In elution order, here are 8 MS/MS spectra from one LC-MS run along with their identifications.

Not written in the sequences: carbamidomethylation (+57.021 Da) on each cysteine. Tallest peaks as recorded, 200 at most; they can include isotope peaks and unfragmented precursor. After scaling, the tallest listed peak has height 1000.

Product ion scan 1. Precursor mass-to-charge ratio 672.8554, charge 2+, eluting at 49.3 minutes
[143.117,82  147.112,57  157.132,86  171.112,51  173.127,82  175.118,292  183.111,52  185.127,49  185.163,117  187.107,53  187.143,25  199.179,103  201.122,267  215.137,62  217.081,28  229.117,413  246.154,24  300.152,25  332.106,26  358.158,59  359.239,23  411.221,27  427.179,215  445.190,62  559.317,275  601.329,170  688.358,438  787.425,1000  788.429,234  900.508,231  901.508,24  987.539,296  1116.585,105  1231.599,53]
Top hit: LDESIVEAELAR
Conf.: confident, 99%
Fragment annotation: y1 = 175.118, y2 = 246.154, y3 = 359.239, y5 = 559.317, y6 = 688.358, y7 = 787.425, y8 = 900.508, y9 = 987.539, y10 = 1116.585, y11 = 1231.599, b2 = 229.117, b3 = 358.158, b4 = 445.190, b4-H2O = 427.179, a2 = 201.122, internal LA-CO = 157.132, internal LA = 185.127, internal ES = 217.081, internal VEA = 300.152, internal DES = 332.106, y7 iso1 = 788.429, y8 iso1 = 901.508

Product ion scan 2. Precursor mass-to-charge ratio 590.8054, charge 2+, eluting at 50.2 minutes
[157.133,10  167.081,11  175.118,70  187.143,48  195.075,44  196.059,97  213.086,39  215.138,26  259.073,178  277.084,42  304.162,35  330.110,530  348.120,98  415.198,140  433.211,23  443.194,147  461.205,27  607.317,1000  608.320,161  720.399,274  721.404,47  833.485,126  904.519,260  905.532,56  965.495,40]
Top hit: EM(ox)ALLPFTSR
Conf.: confident, 99%
Fragment annotation: y1 = 175.118, y5 = 607.317, y5^2+ = 304.162, y6 = 720.399, y7 = 833.485, y8 = 904.519, b2 = 277.084, b3 = 348.120, b4 = 461.205, b2-CH4SO = 213.086, b2-H2O = 259.073, b3-H2O = 330.110, b4-H2O = 443.194, a4 = 433.211, y5 iso1 = 608.320, y6 iso1 = 721.404

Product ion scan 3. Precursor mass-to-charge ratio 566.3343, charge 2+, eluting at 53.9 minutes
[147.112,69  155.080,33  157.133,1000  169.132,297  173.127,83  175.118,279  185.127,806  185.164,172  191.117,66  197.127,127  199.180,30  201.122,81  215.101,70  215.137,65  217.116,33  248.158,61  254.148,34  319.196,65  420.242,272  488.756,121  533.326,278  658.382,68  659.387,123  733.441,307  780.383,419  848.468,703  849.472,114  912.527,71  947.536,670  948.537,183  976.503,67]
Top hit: ALVDSILTATK
Conf.: confident, 99%
Fragment annotation: y1 = 147.112, y2 = 248.158, y3 = 319.196, y4 = 420.242, y5 = 533.326, y7 = 733.441, y8 = 848.468, y9 = 947.536, b2 = 185.127, a2 = 157.133, internal SI-CO = 173.127, internal LT-H2O = 197.127, internal SI = 201.122, internal VD = 215.101, internal LT = 215.137, y8 iso1 = 849.472, y9 iso1 = 948.537

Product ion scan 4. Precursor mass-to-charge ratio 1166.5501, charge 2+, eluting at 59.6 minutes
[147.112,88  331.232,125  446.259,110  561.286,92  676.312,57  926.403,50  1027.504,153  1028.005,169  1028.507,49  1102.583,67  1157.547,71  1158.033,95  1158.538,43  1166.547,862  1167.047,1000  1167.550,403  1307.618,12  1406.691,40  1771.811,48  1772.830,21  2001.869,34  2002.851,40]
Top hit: YDSILGRFPEEVSYDDDAIK
Conf.: probable, 90%
Fragment annotation: y1 = 147.112, y3 = 331.232, y4 = 446.259, y5 = 561.286, y6 = 676.312, y8 = 926.403, y18^2+ = 1027.504, b11 = 1307.618, b12 = 1406.691, b15 = 1771.811, b17 = 2001.869, precursor-H2O^2+ = 1157.547, precursor-NH3^2+ = 1158.033, precursor^2+ = 1166.547, y18^2+ iso1 = 1028.005, y18^2+ iso2 = 1028.507, precursor-NH3^2+ iso1 = 1158.538, precursor^2+ iso1 = 1167.047, precursor^2+ iso2 = 1167.550

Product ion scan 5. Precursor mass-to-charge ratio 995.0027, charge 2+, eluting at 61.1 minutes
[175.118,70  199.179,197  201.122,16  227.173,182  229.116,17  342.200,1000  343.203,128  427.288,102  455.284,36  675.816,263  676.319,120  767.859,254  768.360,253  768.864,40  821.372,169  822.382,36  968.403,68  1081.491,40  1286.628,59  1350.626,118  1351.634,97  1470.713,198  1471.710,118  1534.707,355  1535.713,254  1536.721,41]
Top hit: IIDLPSPTALM(ox)GPEAYER
Conf.: probable, 90%
Fragment annotation: y1 = 175.118, y7 = 821.372, y8 = 968.403, y9 = 1081.491, y12 = 1350.626, y12^2+ = 675.816, y14 = 1534.707, y14^2+ = 767.859, b2 = 227.173, b3 = 342.200, b4 = 455.284, y12-CH4SO = 1286.628, y14-CH4SO = 1470.713, a2 = 199.179, a4 = 427.288, internal ID-CO = 201.122, internal ID = 229.116, b3 iso1 = 343.203, y12^2+ iso1 = 676.319, y14^2+ iso1 = 768.360, y14^2+ iso2 = 768.864, y7 iso1 = 822.382, y12 iso1 = 1351.634, y14-CH4SO iso1 = 1471.710, y14 iso1 = 1535.713, y14 iso2 = 1536.721

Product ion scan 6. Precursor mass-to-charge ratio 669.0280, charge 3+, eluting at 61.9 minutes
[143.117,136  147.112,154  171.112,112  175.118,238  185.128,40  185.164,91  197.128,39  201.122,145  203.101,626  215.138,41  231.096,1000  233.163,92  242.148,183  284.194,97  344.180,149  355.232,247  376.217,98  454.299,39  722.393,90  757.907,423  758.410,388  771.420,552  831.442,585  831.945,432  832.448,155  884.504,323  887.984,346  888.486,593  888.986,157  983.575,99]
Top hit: TELFAELEREQGILTQK
Conf.: probable, 90%
Fragment annotation: y1 = 147.112, y3 = 376.217, y12^2+ = 722.393, y13^2+ = 757.907, y14^2+ = 831.442, y15^2+ = 887.984, b2 = 231.096, b3 = 344.180, a2 = 203.101, internal GI-CO = 143.117, internal GI = 171.112, internal LT-H2O = 197.128, internal LT = 215.138, internal GIL = 284.194, y13^2+ iso1 = 758.410, y14^2+ iso1 = 831.945, y14^2+ iso2 = 832.448, y15^2+ iso1 = 888.486, y15^2+ iso2 = 888.986

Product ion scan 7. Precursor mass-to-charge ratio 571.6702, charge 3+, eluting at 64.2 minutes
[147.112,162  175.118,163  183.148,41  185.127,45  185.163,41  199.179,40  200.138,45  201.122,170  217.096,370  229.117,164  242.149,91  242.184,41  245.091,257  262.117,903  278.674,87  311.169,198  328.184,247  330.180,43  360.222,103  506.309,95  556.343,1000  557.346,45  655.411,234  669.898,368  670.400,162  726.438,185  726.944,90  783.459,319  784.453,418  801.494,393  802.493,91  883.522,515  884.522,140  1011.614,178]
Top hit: FNIDVLKVEVPVNVK
Conf.: confident, 99%
Fragment annotation: y1 = 147.112, y3 = 360.222, y5 = 556.343, y5^2+ = 278.674, y6 = 655.411, y7 = 784.453, y8 = 883.522, y9 = 1011.614, y9^2+ = 506.309, y12^2+ = 669.898, y13^2+ = 726.438, y14^2+ = 783.459, b2 = 262.117, b2-NH3 = 245.091, internal ID-CO = 201.122, internal ID = 229.117, internal LK = 242.184, internal PVN = 311.169, internal IDV = 328.184, y5 iso1 = 557.346, y12^2+ iso1 = 670.400, y13^2+ iso1 = 726.944, y8 iso1 = 884.522

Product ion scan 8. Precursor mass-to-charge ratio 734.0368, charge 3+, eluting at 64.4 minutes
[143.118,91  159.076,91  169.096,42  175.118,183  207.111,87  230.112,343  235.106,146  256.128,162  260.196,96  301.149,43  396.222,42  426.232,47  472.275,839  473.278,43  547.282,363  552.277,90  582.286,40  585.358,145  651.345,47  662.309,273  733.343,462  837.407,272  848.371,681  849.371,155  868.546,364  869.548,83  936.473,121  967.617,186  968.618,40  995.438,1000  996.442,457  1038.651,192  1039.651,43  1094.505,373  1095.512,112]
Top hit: GLPASPGAAVGEVVFDADTAAER
Conf.: probable, 90%
Fragment annotation: y1 = 175.118, y5 = 547.282, y6 = 662.309, y8 = 848.371, y9 = 995.438, y10 = 1094.505, b5 = 426.232, b8 = 651.345, a2 = 143.118, internal AS = 159.076, internal PA = 169.096, internal PAS = 256.128, internal PGAAV = 396.222, y8 iso1 = 849.371, y9 iso1 = 996.442, y10 iso1 = 1095.512

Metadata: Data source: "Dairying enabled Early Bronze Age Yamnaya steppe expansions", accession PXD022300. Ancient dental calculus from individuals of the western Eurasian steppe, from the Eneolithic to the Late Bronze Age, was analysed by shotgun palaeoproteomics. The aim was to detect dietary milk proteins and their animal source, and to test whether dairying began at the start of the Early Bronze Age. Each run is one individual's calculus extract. Conditions of this sample: organism: Homo sapiens; material: dental calculus (ancient). Proteolysis: trypsin. The peptides were measured on Q Exactive HF.